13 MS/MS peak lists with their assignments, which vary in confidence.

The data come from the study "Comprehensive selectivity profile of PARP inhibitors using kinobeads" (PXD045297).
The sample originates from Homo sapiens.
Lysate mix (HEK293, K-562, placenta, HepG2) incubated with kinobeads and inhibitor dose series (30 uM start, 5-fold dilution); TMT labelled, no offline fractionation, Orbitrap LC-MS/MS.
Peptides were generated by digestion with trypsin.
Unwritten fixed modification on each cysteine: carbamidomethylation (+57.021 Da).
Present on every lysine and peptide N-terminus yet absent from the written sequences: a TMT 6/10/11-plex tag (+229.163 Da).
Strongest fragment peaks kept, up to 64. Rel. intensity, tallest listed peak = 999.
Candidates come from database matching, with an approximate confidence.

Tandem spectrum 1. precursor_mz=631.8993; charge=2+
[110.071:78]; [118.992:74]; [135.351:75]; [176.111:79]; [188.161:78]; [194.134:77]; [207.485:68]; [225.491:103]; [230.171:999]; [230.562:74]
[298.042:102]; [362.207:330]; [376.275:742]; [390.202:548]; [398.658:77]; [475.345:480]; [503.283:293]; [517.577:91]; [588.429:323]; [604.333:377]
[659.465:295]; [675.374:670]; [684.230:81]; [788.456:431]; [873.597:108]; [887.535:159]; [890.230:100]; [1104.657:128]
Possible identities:
1) CLTAIVK: very strong, 99%
Calculated mass: 1261.7834 Da; Bonds covered: 6 of 6; Source protein: Annexin A1 (ANXA1, P04083); Order taken from the database: none
Marked peaks: 230.171 [intact tag], 362.207 [a1], 376.275 [y1], 390.202 [b1], 475.345 [y2], 503.283 [b2], 588.429 [y3], 604.333 [b3], 659.465 [y4], 675.374 [b4], 788.456 [b5], 873.597 [y6]

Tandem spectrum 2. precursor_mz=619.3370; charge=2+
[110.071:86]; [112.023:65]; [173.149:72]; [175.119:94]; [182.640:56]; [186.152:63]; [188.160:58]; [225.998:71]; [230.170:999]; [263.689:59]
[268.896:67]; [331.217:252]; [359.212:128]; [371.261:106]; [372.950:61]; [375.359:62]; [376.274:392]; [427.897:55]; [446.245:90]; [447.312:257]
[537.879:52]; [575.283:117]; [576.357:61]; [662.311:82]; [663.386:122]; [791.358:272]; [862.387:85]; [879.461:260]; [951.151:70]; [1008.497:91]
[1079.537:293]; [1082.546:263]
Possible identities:
1) ESESEAK: very strong, 98%
Calculated mass: 1236.6603 Da; Bonds covered: 6 of 6; Order taken from the database: none
Marked peaks: 230.170 [intact tag], 331.217 [a1], 359.212 [b1], 376.274 [y1], 446.245 [b2], 447.312 [y2], 575.283 [b3], 576.357 [y3], 662.311 [b4], 663.386 [y4], 791.358 [b5], 862.387 [b6], 879.461 [y6]

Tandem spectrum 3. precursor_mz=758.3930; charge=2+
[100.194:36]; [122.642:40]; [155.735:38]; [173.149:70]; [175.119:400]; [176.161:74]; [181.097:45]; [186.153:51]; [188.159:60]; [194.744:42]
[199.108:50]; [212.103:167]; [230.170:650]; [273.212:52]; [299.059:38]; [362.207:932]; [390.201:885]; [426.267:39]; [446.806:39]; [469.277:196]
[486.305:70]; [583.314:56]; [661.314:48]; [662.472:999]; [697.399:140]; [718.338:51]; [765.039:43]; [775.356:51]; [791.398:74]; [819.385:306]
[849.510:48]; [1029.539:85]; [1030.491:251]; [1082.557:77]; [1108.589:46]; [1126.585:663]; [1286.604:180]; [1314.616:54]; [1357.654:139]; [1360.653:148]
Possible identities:
1) CPSSGTPNPTLR: very strong, 99%
Calculated mass: 1514.7714 Da; Bonds covered: 7 of 11; Source protein: Fibroblast growth factor receptor 1 (FGFR1, P11362); Order taken from the database: P7-N8, P9-L11
Marked peaks: 175.119 [y1], 181.097 [int. TP-H2O], 199.108 [int. TP], 212.103 [int. PN], 230.170 [intact tag], 362.207 [a1], 390.201 [b1], 469.277 [y4-NH3], 486.305 [y4], 583.314 [y5-NH3], 661.314 [b4], 697.399 [y6], 718.338 [b5], 819.385 [b6], 1029.539 [y10], 1030.491 [b8], 1108.589 [y11-H2O], 1126.585 [y11]

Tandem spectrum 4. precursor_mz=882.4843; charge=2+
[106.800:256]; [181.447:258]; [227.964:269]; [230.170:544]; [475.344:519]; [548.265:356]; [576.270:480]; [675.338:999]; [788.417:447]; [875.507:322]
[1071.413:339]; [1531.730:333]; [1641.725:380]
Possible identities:
1) GECVITPSTDVK: strong, 90%
Calculated mass: 1762.9541 Da; Bonds covered: 5 of 11; Source protein: Serine/threonine-protein kinase/endoribonuclease IRE1 (ERN1, O75460); Order taken from the database: G1-C3, P7-D10, V11-K12
Marked peaks: 230.170 [intact tag], 475.344 [y2], 548.265 [a3], 576.270 [b3], 675.338 [b4], 788.417 [b5], 875.507 [y6]

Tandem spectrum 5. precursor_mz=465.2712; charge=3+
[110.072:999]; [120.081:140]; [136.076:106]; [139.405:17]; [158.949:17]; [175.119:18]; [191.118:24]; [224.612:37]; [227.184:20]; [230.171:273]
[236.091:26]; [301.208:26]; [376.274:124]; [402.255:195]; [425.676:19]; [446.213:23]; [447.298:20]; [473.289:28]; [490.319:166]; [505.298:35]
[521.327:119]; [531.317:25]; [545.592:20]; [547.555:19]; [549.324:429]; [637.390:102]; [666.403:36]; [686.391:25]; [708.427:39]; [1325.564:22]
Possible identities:
1) ATFHAFNK: very strong, 99%
Calculated mass: 1392.7920 Da; Bonds covered: 7 of 7; Source protein: Ribosomal protein S6 kinase alpha-5 (RPS6KA5, O75582); Order taken from the database: none
Marked peaks: 110.072 [immonium H], 120.081 [immonium F], 230.171 [intact tag], 301.208 [b1], 376.274 [y1], 402.255 [b2], 473.289 [y2-NH3], 490.319 [y2], 521.327 [a3], 531.317 [b3-H2O], 549.324 [b3], 637.390 [y3], 686.391 [b4], 708.427 [y4]

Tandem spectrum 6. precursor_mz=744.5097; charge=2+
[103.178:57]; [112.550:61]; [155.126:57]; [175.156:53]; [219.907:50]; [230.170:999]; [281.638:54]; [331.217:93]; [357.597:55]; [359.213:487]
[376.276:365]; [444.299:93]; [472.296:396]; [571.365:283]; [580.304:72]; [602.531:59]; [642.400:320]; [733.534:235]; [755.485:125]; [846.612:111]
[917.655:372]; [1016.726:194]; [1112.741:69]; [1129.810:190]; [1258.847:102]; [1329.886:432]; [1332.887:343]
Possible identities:
1) ELVAIKK: very weak, 30%
2) EIVAIKK: very weak, 30%
3) ELVALKK: very weak, 30%
4) EIVALKK: very weak, 10%
Marked peaks (first sequence): 230.170 [intact tag], 331.217 [a1], 359.213 [b1], 376.276 [y1], 444.299 [a2], 472.296 [b2], 571.365 [b3], 642.400 [b4], 733.534 [y2], 755.485 [b5], 846.612 [y3], 917.655 [y4], 1016.726 [y5], 1112.741 [b6], 1129.810 [y6]

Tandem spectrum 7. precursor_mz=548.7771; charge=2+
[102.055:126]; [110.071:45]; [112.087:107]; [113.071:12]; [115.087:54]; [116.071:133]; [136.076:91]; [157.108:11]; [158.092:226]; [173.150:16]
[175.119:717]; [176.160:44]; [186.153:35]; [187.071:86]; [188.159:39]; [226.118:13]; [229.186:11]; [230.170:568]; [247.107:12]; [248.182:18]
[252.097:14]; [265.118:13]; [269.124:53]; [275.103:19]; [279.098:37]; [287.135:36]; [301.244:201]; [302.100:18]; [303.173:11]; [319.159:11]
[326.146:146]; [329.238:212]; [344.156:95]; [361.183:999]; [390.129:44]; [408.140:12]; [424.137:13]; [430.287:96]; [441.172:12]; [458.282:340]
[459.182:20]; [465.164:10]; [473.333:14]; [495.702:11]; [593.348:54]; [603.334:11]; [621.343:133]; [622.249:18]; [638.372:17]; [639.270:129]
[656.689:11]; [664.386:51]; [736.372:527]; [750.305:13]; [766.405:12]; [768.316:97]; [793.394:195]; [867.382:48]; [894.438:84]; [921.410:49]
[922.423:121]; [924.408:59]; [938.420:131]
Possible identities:
1) VEYDGER: very strong, 99%
Calculated mass: 1095.5399 Da; Bonds covered: 6 of 6; Source protein: Serine/threonine-protein kinase PLK1 (PLK1, P53350); Order taken from the database: none
Marked peaks: 102.055 [immonium E], 112.087 [immonium R-NH3], 136.076 [immonium Y], 157.108 [y1-H2O], 158.092 [y1-NH3], 175.119 [y1], 187.071 [int. GE], 230.170 [intact tag], 279.098 [int. YD], 287.135 [y2-NH3], 301.244 [a1], 302.100 [int. DGE], 329.238 [b1], 344.156 [y3-NH3], 361.183 [y3], 390.129 [int. EYD-H2O], 408.140 [int. EYD], 430.287 [a2], 458.282 [b2], 459.182 [y4-NH3], 465.164 [int. EYDG], 593.348 [a3], 603.334 [b3-H2O], 621.343 [b3], 622.249 [y5-NH3], 639.270 [y5], 736.372 [b4], 750.305 [y6-H2O], 768.316 [y6], 793.394 [b5]

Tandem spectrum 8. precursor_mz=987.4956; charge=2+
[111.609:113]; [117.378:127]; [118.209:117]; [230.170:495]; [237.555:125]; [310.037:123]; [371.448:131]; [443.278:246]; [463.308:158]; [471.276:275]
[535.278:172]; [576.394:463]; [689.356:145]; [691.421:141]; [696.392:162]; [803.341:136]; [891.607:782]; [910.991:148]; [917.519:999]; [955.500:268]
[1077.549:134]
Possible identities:
1) M(+15.99)SAPQHCPEDISK: very strong, 99%
Calculated mass: 1972.9752 Da; Bonds covered: 6 of 12; Source protein: Tyrosine-protein kinase Fer (FER, P16591); Order taken from the database: M1-A3, P4-H6, P8-E9, S12-K13
Marked peaks: 230.170 [intact tag], 463.308 [y2], 471.276 [b3-CH4SO], 535.278 [b3], 576.394 [y3], 691.421 [y4], 696.392 [b5-CH4SO], 917.519 [y6], 955.500 [precursor-CH4SO^2+], 1077.549 [y7]

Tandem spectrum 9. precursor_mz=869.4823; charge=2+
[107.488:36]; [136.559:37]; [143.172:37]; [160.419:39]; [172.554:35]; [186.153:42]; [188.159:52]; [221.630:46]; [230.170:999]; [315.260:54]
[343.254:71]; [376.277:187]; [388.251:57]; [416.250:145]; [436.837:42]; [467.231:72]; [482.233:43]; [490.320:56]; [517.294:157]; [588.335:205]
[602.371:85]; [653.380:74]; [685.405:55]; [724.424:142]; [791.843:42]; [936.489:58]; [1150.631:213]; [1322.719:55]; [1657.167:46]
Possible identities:
1) WTAPESLAYNK: very strong, 99%
Calculated mass: 1736.9503 Da; Bonds covered: 7 of 10; Source protein: Tyrosine-protein kinase ABL1 (ABL1, P00519); Order taken from the database: P4-L7
Marked peaks: 230.170 [intact tag], 376.277 [y1], 388.251 [a1], 416.250 [b1], 490.320 [y2], 517.294 [b2], 588.335 [b3], 653.380 [y3], 724.424 [y4], 1150.631 [y8], 1322.719 [y10]

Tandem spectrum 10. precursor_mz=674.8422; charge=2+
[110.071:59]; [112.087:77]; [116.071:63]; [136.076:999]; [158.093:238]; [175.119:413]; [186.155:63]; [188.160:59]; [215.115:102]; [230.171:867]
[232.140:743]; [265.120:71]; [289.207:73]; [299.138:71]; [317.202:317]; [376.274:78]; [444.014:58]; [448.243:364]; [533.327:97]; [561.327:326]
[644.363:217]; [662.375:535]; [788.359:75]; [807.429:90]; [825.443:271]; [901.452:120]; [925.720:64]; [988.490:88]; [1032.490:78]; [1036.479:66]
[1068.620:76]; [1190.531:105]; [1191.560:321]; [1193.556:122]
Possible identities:
1) SMLTYYEGR: very strong, 99%
Calculated mass: 1347.6696 Da; Bonds covered: 7 of 8; Source protein: Tyrosine-protein kinase Tec (TEC, P42680); Order taken from the database: Y6-E7
Marked peaks: 112.087 [immonium R-NH3], 136.076 [immonium Y], 158.093 [y1-NH3], 175.119 [y1], 215.115 [y2-NH3], 230.171 [intact tag], 232.140 [y2], 265.120 [int. TY], 289.207 [a1], 317.202 [b1], 448.243 [b2], 533.327 [a3], 561.327 [b3], 644.363 [b4-H2O], 662.375 [b4], 788.359 [y6], 807.429 [b5-H2O], 825.443 [b5], 901.452 [y7], 1032.490 [y8]

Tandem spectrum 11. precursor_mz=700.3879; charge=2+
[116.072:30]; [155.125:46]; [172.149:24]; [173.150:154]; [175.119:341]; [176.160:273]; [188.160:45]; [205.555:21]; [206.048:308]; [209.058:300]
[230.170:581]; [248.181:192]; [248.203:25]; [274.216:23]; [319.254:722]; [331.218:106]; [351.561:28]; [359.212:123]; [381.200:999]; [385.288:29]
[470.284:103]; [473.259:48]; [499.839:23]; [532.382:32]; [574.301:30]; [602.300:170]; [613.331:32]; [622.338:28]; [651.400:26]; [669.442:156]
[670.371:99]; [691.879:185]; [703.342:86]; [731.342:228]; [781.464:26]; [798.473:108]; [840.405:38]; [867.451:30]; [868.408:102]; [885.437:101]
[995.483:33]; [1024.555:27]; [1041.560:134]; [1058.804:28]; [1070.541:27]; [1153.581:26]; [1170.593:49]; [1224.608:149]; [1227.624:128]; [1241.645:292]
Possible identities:
1) ENEEHKR: strong, 95%
Calculated mass: 1398.7621 Da; Bonds covered: 6 of 6; Source protein: TRAF2 and NCK-interacting protein kinase (TNIK, Q9UKE5); Order taken from the database: none
Marked peaks: 175.119 [y1], 230.170 [intact tag], 331.218 [a1], 359.212 [b1], 473.259 [b2], 532.382 [y2], 574.301 [a3], 602.300 [b3], 613.331 [b6^2+], 669.442 [y3], 691.879 [precursor-NH3^2+], 703.342 [a4], 731.342 [b4], 781.464 [y4-NH3], 798.473 [y4], 840.405 [a5], 868.408 [b5], 1024.555 [y6-NH3], 1041.560 [y6]

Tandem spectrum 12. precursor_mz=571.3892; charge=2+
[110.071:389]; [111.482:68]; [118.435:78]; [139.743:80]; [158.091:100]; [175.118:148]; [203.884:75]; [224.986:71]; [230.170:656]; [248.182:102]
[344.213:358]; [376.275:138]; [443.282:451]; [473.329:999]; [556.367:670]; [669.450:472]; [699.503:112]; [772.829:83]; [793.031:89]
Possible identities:
1) AAALLPK: strong, 90%
Calculated mass: 1140.7636 Da; Bonds covered: 4 of 6; Source protein: Bifunctional heparan sulfate N-deacetylase/N-sulfotransferase 1 (NDST1, P52848); Order taken from the database: A1-A3
Marked peaks: 230.170 [intact tag], 376.275 [y1], 443.282 [b3], 473.329 [y2], 556.367 [b4], 669.450 [b5], 699.503 [y4]

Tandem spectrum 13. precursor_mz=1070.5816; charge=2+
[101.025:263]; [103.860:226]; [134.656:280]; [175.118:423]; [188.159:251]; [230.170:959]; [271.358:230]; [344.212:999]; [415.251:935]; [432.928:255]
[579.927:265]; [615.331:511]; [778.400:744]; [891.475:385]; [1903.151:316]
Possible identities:
1) NAAEYLLSSGINGSFLVR: strong, 90%
Calculated mass: 2139.1527 Da; Bonds covered: 6 of 17; Source protein: Tyrosine-protein kinase ABL1 (ABL1, P00519); Order taken from the database: A3-E4, L7-V17
Marked peaks: 175.118 [y1], 230.170 [intact tag], 344.212 [b1], 415.251 [b2], 615.331 [b4], 778.400 [b5], 891.475 [b6]